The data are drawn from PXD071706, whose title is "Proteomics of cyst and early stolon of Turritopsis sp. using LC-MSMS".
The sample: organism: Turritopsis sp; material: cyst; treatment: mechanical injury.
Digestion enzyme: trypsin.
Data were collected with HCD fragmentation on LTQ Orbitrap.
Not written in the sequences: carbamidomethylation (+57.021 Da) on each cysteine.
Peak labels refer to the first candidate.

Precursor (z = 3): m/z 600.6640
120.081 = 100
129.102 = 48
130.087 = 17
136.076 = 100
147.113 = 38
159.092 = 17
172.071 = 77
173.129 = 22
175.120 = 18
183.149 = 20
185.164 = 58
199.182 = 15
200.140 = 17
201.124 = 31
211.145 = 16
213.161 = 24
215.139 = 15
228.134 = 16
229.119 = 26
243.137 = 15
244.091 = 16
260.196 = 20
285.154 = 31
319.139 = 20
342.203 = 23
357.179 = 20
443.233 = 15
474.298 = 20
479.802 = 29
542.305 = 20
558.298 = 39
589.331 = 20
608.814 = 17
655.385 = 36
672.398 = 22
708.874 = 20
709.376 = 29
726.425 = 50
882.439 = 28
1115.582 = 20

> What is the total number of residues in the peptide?
The peptide is 16 residues long.

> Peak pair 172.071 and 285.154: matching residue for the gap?
Gap: 113.083 | Match: leucine or isoleucine (L/I) | Residue mass: 113.084

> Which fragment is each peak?
175.120 (y(1)); 474.298 (y(4)); 589.331 (y(5)); 1115.582 (y(9)); 558.298 (y(9) 2+); 608.814 (y(10) 2+); 708.874 (y(12) 2+); 172.071 (b(2)); 285.154 (b(3)); 159.092 (imm W); 709.376 (y(12) 2+ isotope)

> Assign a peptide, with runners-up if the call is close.
GNIVISTPDKWDVLSR (confident, 99%)

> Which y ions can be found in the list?
y1, y4, y5, y9, y10 and y12.